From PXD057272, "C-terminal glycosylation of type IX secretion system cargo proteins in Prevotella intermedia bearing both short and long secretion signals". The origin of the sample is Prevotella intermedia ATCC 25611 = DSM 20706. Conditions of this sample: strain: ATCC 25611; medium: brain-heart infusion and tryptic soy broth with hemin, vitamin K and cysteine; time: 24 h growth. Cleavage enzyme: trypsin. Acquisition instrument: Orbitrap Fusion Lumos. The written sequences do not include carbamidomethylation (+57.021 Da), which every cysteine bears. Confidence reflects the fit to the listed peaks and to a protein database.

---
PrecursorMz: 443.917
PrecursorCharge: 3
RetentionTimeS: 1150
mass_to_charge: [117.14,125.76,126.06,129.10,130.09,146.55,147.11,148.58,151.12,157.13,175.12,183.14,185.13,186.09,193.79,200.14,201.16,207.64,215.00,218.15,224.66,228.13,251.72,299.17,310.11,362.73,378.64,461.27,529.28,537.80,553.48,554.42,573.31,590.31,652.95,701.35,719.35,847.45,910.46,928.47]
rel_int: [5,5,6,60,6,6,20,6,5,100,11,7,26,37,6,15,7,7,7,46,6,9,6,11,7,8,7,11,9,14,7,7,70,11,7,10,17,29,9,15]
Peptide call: AIANIKEEKDAK - 0.99
Chemical formula: C57H100N16O20
Calculated monoisotopic mass: 1328.7300 Da
Cleavages seen: 8 of 11
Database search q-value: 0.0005
Neutral mass: 1328.729 Da
Order taken from the database: A1-I2, N4-I5, K9-D10
Labelled peaks:
147.11	y1
218.15	y2
461.27	y4
590.31	y5
719.35	y6
847.45	y7
537.80	y9^2+
573.31	y10^2+
185.13	b2
129.10	y1-18
130.09	y1-17
200.14	y2-18
701.35	y6-18
529.28	y9-17^2+
157.13	a2
186.09	internal AN
228.13	internal NI
299.17	internal IAN